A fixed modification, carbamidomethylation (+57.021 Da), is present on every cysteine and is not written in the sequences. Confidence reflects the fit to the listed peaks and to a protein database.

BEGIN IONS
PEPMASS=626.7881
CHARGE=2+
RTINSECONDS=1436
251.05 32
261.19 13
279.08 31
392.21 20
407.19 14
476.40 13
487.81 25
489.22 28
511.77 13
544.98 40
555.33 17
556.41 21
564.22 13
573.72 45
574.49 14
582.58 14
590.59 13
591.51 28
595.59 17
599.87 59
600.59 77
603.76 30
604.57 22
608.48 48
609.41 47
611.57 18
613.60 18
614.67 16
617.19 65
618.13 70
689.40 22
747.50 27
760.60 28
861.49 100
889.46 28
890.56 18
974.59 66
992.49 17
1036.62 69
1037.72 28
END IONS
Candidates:
* DYINEEEVNK (confidence 99%)
PTMs: none
Chemical formula: C53H81N13O22
Share of listed intensity explained: 28%
Species: Bacillus subtilis
Order taken from the database: D1-Y2, E5-V8, N9-K10
Fragment ions: 251.05 (a_2) | 261.19 (y_2) | 279.08 (b_2) | 392.21 (b_3) | 487.81 (y_8++) | 489.22 (y_4 or b_4-NH3) | 747.50 (y_6) | 861.49 (y_7) | 974.59 (y_8) | 992.49 (b_8)

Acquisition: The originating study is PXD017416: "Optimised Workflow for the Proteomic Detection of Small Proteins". Sample species: Bacillus subtilis subsp. subtilis str. 168. Sample conditions: strain: 168 trp+; material: cells (intracellular proteins); extract: Lys-C digest; method: LTQ Orbitrap Elite, CID. Ions fragmented via CID. MS2 resolution: low (0.5 m/z tolerance).